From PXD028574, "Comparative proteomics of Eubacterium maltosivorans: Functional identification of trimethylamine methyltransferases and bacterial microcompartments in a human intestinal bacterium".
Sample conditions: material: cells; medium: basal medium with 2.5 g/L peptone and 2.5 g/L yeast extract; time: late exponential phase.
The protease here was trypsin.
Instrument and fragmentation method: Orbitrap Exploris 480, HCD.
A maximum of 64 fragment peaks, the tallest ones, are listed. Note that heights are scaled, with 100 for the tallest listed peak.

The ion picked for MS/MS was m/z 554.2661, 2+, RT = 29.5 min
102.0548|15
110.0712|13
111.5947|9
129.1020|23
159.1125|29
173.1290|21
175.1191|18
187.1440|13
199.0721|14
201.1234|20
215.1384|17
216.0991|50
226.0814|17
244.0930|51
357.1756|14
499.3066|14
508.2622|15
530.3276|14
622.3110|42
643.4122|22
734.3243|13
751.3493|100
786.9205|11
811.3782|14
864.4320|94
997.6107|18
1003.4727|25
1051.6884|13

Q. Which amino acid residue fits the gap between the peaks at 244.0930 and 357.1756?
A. Subtraction gives 113.0826, which matches the residue mass of leucine or isoleucine (L/I) (113.0841).

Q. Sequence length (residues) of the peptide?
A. The peptide is 8 residues long.

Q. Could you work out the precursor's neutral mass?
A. Computed: 1106.518 Da. Method: (m/z − 1.00728) × 2.

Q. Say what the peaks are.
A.
102.0548,imm(E)
175.1191,y1
216.0991,a2
226.0814,b2-H2O
244.0930,b2
357.1756,b3
508.2622,y3
622.3110,y4
734.3243,y5-NH3
751.3493,y5
864.4320,y6

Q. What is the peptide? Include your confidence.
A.
* NELENFWR [99%]